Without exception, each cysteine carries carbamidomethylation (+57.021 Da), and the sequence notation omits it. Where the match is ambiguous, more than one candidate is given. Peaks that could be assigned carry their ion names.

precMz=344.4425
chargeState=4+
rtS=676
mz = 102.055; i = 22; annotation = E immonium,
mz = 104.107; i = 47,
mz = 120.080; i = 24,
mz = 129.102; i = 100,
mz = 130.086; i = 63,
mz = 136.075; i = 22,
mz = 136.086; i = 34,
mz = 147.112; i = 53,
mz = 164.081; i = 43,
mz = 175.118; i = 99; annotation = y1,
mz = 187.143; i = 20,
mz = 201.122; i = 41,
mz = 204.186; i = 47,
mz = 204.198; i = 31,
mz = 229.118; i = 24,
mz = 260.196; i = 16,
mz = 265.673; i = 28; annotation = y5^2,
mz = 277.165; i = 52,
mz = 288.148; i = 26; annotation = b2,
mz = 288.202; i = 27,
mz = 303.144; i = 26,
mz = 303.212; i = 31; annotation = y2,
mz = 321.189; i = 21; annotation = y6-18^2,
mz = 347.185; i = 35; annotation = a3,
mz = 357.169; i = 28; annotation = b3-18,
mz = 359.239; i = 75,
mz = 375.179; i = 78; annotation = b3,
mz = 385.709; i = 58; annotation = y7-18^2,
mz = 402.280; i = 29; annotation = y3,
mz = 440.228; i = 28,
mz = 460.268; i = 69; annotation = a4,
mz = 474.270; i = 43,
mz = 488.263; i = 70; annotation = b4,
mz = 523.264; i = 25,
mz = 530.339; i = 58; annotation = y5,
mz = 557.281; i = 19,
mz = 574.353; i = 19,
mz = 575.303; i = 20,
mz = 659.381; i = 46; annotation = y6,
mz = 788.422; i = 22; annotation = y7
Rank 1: RMSLVEEGAVKR
Estimated probability: 0.99
PTMs: none | Chemical formula: C57H103N19O18S | Theoretical neutral mass: 1373.7449 Da | Error: -2.9 ppm | Share of listed intensity explained: 44% | Backbone bonds with an ion: 9 of 11 | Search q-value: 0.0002 | Order not fixed by the main ion series: R1-M2, G8-A9

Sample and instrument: The sample originates from Mus musculus. Conditions of this sample: genotype: wild type; treatment: anti-DBT antibody pull-down. Protease: trypsin. Run on Q Exactive, fragmented with HCD.